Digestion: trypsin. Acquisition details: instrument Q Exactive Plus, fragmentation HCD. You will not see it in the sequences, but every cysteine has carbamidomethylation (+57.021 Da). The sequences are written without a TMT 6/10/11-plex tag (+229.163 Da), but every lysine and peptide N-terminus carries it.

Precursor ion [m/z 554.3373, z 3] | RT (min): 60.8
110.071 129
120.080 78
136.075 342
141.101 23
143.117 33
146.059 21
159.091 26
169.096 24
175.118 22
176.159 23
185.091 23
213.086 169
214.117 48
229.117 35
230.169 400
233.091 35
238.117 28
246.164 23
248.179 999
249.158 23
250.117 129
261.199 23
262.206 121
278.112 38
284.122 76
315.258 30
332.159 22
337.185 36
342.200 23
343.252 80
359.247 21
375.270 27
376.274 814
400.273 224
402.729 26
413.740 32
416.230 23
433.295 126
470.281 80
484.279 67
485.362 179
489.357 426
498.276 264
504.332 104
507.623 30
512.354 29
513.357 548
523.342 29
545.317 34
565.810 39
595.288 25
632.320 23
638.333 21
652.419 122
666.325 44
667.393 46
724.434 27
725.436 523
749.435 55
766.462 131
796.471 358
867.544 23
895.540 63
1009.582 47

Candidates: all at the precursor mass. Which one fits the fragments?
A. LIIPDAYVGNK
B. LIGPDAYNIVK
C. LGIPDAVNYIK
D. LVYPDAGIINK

Answer: C
b and y ions with a match: 3 for A, 5 for B, 11 for C and 2 for D.

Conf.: confident, 99%
Matched peaks: 376.274 is y1+ +K; 489.357 is y2+ +I; 652.419 is y3+ +Y; 766.462 is y4+ +N; 343.252 is b1+ +L; 400.273 is b2+ +G; 513.357 is b3+ +I; 725.436 is b5+ +PD; 796.471 is b6+ +A; 895.540 is b7+ +V; 1009.582 is b8+ +N; 359.247 is y1-NH3+; 749.435 is y4-NH3+; 315.258 is a1+; 485.362 is a3+; 867.544 is a7+; 185.091 is internal PD-CO; 213.086 is internal PD; 214.117 is internal VN; 250.117 is internal NY-CO; 278.112 is internal NY; 284.122 is internal PDA; 136.075 is Y immonium; 230.169 is intact tag